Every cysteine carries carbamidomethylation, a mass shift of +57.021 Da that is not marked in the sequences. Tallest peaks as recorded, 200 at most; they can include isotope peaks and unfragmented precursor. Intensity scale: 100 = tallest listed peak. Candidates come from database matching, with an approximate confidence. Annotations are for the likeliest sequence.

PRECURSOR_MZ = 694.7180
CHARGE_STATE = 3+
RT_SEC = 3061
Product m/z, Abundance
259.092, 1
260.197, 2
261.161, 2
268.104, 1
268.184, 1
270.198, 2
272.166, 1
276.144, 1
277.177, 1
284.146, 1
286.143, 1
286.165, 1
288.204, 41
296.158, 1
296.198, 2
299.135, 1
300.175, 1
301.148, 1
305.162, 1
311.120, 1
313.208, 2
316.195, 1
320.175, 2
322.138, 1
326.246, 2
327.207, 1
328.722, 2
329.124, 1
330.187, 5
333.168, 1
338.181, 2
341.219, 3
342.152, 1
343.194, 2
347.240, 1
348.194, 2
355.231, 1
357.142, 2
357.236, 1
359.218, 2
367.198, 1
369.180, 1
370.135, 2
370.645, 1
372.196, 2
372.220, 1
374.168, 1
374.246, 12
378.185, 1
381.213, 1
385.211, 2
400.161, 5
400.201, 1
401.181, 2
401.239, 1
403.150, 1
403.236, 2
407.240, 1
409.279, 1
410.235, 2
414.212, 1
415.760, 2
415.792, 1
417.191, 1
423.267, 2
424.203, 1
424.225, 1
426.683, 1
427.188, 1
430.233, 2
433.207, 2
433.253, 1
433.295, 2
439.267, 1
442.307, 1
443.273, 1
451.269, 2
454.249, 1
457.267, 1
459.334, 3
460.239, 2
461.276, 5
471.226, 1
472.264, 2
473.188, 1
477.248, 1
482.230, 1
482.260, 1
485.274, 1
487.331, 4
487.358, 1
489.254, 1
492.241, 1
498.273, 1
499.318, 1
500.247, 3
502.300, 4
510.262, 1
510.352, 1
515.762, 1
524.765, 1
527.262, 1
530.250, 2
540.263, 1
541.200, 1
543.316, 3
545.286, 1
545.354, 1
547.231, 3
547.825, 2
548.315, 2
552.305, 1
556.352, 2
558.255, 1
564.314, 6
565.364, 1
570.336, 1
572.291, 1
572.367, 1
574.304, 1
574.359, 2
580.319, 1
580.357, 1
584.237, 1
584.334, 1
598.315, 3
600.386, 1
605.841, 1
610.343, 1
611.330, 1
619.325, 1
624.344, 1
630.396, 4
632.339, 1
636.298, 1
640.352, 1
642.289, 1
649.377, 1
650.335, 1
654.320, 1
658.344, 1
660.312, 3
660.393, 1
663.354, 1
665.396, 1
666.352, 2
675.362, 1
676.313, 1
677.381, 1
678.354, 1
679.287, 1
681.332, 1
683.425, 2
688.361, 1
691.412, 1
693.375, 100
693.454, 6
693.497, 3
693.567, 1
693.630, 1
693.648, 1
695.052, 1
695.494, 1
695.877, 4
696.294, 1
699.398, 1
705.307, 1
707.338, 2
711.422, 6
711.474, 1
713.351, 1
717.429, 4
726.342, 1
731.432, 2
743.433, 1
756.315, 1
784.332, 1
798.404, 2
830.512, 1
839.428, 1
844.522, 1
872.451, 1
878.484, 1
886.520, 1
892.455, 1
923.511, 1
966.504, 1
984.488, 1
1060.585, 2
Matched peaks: 261.161: b2 | 288.204: y2 | 320.175: internal LSH-H2O | 338.181: internal LSH | 359.218: y6^2 | 374.246: b3 | 415.760: y7^2 | 430.233: internal SKVD | 451.269: internal LLSH | 459.334: a4 | 461.276: internal FLLS | 485.274: y4-NH3 | 487.331: b4 | 502.300: y4 | 556.352: b5-H2O | 574.359: b5 | 580.319: y10^2 | 630.396: y5 | 683.425: a6 | 711.422: b6 | 717.429: y6 | 798.404: y14^2 | 830.512: y7
Leading candidate: LFLLSHPDVDDLSKVDIR, very high, 99%
Precursor error: +7.9 ppm
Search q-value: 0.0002
Source protein: 26S proteasome regulatory subunit RPN7 (LOC123405553, F2CRI6)
Species: Hordeum vulgare
Observed mass: 2081.132 Da

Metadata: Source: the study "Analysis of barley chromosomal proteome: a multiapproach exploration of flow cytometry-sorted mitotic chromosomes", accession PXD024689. Sample origin: Hordeum vulgare. The enzyme used for digestion was trypsin. The instrument was maXis.